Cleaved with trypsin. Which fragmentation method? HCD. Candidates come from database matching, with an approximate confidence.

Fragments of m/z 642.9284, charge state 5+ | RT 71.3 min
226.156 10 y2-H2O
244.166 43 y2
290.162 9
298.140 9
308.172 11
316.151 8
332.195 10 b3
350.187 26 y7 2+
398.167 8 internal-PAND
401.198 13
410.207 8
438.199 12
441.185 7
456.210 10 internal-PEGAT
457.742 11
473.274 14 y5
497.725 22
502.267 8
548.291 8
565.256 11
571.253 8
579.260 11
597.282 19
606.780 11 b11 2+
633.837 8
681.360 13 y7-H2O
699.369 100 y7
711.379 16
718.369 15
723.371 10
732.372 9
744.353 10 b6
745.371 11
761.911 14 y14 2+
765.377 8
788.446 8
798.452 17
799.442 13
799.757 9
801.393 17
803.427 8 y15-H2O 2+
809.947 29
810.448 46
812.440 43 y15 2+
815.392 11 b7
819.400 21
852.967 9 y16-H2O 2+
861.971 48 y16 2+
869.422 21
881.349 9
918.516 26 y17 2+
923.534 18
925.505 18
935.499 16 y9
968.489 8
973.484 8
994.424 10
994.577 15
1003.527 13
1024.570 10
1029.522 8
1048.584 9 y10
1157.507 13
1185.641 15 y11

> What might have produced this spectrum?
AFLM[+15.9949]QHAPANDYLVTSHIHLHVPEGATPK (confidence 0.99)
Probably co-isolated: HGLPPSETIAIVEHINAK/3 at m/z 642.69, with b3 308.17, y6 711.38, y7 810.45, b8 819.40, y8 923.53, y9 994.58, b10 1003.53